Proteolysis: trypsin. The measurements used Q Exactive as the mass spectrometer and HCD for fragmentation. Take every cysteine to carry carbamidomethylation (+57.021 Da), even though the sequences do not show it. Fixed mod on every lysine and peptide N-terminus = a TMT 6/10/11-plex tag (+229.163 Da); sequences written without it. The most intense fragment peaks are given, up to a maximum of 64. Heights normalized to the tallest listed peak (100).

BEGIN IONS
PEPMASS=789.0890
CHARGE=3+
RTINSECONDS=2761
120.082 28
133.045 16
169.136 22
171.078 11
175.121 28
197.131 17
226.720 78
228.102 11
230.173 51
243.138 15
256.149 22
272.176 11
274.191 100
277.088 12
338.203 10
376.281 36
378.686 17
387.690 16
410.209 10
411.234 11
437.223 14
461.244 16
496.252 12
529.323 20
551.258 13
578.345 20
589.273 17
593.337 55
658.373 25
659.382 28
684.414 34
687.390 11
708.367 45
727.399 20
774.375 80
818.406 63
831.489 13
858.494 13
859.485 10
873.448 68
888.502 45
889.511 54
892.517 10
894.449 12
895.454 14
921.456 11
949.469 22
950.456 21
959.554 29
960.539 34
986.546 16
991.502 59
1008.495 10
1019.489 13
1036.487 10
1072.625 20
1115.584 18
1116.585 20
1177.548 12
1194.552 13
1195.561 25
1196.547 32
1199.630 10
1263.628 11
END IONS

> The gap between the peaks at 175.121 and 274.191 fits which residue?
They sit 99.070 apart, and that matches valine (V) (residue mass 99.068).

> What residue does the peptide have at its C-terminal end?
R, arginine.

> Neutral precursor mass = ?
2364.245 Da [(m/z − 1.00728) × 3].

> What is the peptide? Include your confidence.
  GLEECMSTGVLAGFPVVDVR, probability 99%

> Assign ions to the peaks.
175.121 (y1), 274.191 (y2), 684.414 (y6), 831.489 (y7), 888.502 (y8), 959.554 (y9), 1072.625 (y10), 529.323 (b3), 658.373 (b4), 818.406 (b5), 949.469 (b6), 1036.487 (b7), 1194.552 (b9), 921.456 (a6), 1008.495 (a7), 411.234 (internal PVVD), 120.082 (immonium F), 133.045 (immonium C(cam)), 230.173 (tag ion)
Likely interfering peptide: ACPTDVLEM[Oxidation]IPWDGCK (3+), giving 376.281 (y1), 461.244 (b2), 593.337 (y3), 708.367 (y4), 774.375 (b5), 873.448 (b6), 894.449 (y5), 986.546 (b7), 991.502 (y6), 1115.584 (b8)